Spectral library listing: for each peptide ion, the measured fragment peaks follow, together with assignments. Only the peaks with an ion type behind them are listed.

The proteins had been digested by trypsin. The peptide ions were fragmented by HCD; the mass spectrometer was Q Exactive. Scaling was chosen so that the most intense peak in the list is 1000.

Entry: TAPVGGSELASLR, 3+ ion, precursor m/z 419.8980
(102.055,167) = imm. E
(145.097,503) = a2
(158.093,43) = y1-NH3
(169.133,320) = internal PV-CO
(173.092,223) = b2
(173.128,42) = internal SL-CO
(175.119,255) = y1
(197.128,171) = internal PV
(201.123,78) = internal SL
(223.639,38) = y4++
(254.149,66) = internal PVG
(271.176,45) = y2-NH3
(288.202,83) = y2
(311.170,77) = internal PVGG
(375.235,536) = y3
(398.203,48) = internal PVGGS
(428.260,53) = y4-H2O
(446.272,1000) = y4
(465.244,36) = b6-H2O
(527.245,220) = internal PVGGSE
(543.299,46) = y11++
(552.275,40) = b7-H2O
(559.356,322) = y5
(681.318,70) = b8-H2O
(871.456,43) = y9-H2O
(889.473,191) = y9
(988.546,58) = y10
Est. probability: 99%